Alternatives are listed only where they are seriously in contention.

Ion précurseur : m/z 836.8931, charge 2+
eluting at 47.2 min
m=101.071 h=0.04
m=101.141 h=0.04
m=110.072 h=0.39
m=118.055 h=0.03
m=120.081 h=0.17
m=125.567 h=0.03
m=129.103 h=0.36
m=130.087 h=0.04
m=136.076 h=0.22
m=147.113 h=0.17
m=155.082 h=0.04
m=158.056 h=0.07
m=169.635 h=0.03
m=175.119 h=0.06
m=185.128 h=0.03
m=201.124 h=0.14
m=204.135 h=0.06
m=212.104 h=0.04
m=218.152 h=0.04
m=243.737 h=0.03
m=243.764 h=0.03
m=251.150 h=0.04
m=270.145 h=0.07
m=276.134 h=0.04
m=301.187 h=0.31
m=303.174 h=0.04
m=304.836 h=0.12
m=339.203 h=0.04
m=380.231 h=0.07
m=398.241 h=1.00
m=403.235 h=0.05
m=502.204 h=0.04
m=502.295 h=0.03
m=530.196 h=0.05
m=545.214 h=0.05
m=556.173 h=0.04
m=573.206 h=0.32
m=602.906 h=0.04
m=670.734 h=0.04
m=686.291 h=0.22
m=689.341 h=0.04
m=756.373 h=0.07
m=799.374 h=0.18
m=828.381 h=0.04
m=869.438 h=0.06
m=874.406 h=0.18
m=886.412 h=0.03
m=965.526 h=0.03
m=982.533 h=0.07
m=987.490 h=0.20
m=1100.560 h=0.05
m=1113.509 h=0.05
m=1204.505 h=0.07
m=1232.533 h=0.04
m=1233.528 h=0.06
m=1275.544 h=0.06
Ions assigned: 398.24 [y4] | 110.07 [immonium H] | 129.10 [y1-18] | 573.21 [b4] | 301.19 [y3] | 136.08 [immonium Y] | 686.29 [b5] | 987.49 [y10] | 874.41 [y9] | 799.37 [b6] | 147.11 [y1] | 201.12 [internal LS] | 380.23 [y4-18] | 1204.51 [b10] | 158.06 [b1] | 1275.54 [b11] | 204.14 [y2] | 545.21 [a4] | 251.15 [internal HI] | 828.38 [precursor-17^2] | 155.08 [internal PG] | 130.09 [y1-17] | 886.41 [b7]
Best hit: [Carbamyl]-NYDHILSTGC[Carbamidomethyl]APPGK [firm, 99%]
Formula: C71H109N21O24S
Monoisotopic mass: 1671.7675 Da
Precursor mass error: +2.5 ppm
Matched intensity: 72%
Protein match: Glycine N-methyltransferase (GNMT, Q14749)
Position in protein: 179-193
Protein's organism: Homo sapiens
Stretches of unproven order: Y2-H4, T8-C10

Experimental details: The material is from Homo sapiens. Conditions of this sample: material: liver tissue; method: LC-MS/MS, Q Exactive HF. For digestion, trypsin was used. The peptide ions were fragmented by HCD.